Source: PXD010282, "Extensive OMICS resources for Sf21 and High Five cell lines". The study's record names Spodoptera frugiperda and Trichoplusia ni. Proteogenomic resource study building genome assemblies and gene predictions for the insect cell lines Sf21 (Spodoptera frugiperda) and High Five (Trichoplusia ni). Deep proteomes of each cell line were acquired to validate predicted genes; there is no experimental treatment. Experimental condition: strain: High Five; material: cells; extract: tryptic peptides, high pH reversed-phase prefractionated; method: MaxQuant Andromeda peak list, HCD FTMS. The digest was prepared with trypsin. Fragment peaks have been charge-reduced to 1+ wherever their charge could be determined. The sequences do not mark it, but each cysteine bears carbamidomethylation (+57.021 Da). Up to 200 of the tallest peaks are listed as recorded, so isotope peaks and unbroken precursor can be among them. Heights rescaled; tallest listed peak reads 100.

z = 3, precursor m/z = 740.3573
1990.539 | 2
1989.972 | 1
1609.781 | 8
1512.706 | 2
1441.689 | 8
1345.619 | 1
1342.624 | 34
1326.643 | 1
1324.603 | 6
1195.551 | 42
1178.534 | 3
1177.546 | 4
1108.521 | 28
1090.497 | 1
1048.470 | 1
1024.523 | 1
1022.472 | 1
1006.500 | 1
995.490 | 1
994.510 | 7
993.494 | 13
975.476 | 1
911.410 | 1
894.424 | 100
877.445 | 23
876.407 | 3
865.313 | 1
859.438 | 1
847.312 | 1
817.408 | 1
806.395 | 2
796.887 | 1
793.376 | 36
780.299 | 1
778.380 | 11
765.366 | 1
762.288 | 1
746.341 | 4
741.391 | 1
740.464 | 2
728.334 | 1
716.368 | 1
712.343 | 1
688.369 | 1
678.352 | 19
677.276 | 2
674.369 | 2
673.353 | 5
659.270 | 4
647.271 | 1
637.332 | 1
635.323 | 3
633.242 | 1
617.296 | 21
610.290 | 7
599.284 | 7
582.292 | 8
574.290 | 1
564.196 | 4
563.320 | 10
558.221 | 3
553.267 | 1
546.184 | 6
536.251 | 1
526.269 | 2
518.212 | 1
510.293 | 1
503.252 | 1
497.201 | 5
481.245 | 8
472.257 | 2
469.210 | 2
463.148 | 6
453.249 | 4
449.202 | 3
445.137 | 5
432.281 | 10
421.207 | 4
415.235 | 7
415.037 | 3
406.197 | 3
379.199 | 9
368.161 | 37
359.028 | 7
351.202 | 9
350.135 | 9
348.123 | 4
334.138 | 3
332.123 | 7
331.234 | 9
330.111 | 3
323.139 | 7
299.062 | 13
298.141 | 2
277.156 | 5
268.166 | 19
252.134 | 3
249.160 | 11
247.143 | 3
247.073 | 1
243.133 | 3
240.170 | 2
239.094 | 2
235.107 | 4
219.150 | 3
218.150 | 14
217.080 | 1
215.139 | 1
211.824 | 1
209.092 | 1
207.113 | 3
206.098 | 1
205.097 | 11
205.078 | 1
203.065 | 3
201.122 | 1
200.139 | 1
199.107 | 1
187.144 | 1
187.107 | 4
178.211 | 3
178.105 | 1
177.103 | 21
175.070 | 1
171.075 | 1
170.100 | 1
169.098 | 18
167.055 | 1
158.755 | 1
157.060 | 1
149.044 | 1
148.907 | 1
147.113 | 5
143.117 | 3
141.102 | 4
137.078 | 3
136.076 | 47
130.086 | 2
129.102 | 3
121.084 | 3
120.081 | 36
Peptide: GFYIEPAVFSDVTDDMTIAK (firm, 99%)
Mods: none
Formula: C101H151N21O33S
Calculated monoisotopic mass: 2218.0504 Da
Precursor mass error: -0.1 ppm
Source protein: Retinal dehydrogenase 1-like (LOC113500921, A0A7E5WB64)
Species: Trichoplusia ni
Annotation: 894.424 = y8 | 136.076 = Y immonium | 1195.551 = y11 | 368.161 = b3 | 120.081 = F immonium | 793.376 = y7 | 1342.624 = y12 | 1108.521 = y10 | 877.445 = b8 | 177.103 = a2 | 617.296 = internal-PAVFSD | 268.166 = internal-PAV | 678.352 = y6 | 169.098 = internal-PA | 218.150 = y2 | 993.494 = y9 | 205.097 = b2 | 778.380 = b7 | 249.160 = internal-YI-CO | 563.320 = y5 | 432.281 = y4 | 350.135 = internal-FSD | 331.234 = y3 | 1441.689 = y13 | 582.292 = a5 | 1609.781 = y15 | 481.245 = b4 | 610.290 = b5 | 332.123 = internal-FSD-H2O | 415.235 = internal-PAVF | 463.148 = internal-TDDM | 1324.603 = y12-H2O | 147.113 = y1 | 277.156 = internal-YI | 1177.546 = y11-H2O | 141.102 = internal-PA-CO | 235.107 = internal-FS | 453.249 = a4 | 348.123 = internal-DMT | 1178.534 = y11-NH3 | 121.084 = F immonium isotope | 243.133 = internal-IE | 406.197 = internal-YIE | 203.065 = internal-SD | 207.113 = internal-FS-CO | 129.102 = y1-H2O | 876.407 = y8-H2O | 247.143 = internal-VF | 330.111 = internal-DMT-H2O | 137.078 = Y immonium isotope | 449.202 = internal-VFSD | 219.150 = internal-VF-CO | 298.141 = internal-EPA | 130.086 = y1-NH3 | 859.438 = b8-H2O | 170.100 = internal-PA isotope | 215.139 = internal-TI | 201.122 = y2-NH3 | 1024.523 = b9 | 796.887 = y15-NH3^2 | 187.144 = internal-TI-CO | 206.098 = b2 isotope | 178.105 = a2 isotope | 975.476 = y9-H2O | 1006.500 = b9-H2O | 553.267 = internal-FYIE | 712.343 = y13-H2O^2 | 503.252 = internal-YIEP | 247.073 = internal-DM | 175.070 = internal-SD-CO | 200.139 = y2-H2O